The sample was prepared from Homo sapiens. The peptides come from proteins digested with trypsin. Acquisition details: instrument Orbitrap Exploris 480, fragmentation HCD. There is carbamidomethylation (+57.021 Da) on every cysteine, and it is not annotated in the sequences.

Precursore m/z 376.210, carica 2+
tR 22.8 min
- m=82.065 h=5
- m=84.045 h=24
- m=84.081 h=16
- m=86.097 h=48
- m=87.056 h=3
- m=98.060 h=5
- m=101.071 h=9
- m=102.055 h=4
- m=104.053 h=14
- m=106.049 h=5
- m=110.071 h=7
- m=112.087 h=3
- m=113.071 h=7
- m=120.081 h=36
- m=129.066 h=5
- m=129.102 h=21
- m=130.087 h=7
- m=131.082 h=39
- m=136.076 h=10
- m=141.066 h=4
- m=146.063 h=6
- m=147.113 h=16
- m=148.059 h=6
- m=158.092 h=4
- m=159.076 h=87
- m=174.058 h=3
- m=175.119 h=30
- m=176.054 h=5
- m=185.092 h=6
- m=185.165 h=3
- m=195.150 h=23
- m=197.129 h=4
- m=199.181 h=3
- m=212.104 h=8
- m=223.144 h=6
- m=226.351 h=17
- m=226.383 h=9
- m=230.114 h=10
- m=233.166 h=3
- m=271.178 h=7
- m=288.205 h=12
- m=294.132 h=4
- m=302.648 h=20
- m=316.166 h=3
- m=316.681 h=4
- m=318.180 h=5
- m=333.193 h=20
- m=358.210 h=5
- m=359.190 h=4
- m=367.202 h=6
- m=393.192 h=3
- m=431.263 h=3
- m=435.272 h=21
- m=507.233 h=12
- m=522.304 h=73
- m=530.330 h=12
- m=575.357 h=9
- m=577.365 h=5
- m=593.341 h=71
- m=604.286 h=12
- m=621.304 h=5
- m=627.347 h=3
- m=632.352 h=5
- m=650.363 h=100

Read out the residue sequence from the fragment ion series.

The neutral mass of the precursor (m/z 376.210, 2+) is 750.405 Da.

Beginning at water plus a proton (19.018), read the y ions from the C-terminus:
y1 175.119: +156.101 = R
y2 288.205: +113.086 = L/I
y3 435.272: +147.067 = F
y4 522.304: +87.032 = S
y5 593.341: +71.037 = A
y6 650.363: +57.022 = G
From: last y ion; to: whole peptide (MH+); difference: 101.05 = T

b series from the N-terminal end, starting value H+ (1.007):
b2 159.076: +158.069 = perhaps A + S, or G + T (order unknown)
b3 230.114: +71.038 = A

It matches TGASFIR, which is 750.402 Da by calculation. These steps cannot tell L from I.

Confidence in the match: 99%
Labelled peaks: 175.119 [y1]; 288.205 [y2]; 435.272 [y3]; 522.304 [y4]; 593.341 [y5]; 650.363 [y6]; 159.076 [b2]; 230.114 [b3]; 158.092 [y1-NH3]; 271.178 [y2-NH3]; 632.352 [y6-H2O]; 316.681 [y6-H2O(2+)]; 141.066 [b2-H2O]; 212.104 [b3-H2O]; 131.082 [a2]; 367.202 [precursor-H2O(2+)]; 101.071 [internal-GA-CO]; 129.066 [internal-GA]; 86.097 [imm(L/I)]; 112.087 [imm(R-NH3)]; 120.081 [imm(F)]